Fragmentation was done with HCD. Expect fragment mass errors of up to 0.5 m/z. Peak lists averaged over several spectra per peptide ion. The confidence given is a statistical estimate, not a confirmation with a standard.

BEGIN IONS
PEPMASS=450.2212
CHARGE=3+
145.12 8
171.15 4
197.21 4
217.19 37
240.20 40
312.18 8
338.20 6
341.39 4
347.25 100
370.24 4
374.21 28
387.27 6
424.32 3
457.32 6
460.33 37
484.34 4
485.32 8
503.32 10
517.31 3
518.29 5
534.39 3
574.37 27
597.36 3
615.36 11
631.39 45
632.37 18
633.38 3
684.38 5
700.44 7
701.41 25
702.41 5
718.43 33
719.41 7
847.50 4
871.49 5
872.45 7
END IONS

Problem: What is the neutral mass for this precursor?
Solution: 1347.642 Da, where the mass equals 3 times (m/z − 1.00728).

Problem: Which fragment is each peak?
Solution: [(347.25, "y3"), (631.39, "y6 or b5"), (240.20, "b2-H2O"), (460.33, "y4"), (718.43, "y7 or b6"), (574.37, "y5"), (701.41, "y7-NH3 or b6-NH3"), (485.32, "b4-NH3"), (872.45, "b8-NH3"), (338.20, "b3-NH3"), (871.49, "b8-H2O"), (484.34, "b4-H2O"), (847.50, "y8"), (424.32, "y8++")]

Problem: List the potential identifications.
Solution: KEPFESGNIDGR (confidence 99%)

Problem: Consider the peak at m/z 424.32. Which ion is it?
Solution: The annotation at m/z 424.32 is y8++, which stands for the last 8 residues (ESGNIDGR), charge 2+.

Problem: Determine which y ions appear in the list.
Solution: y3, y4, y5 and y8.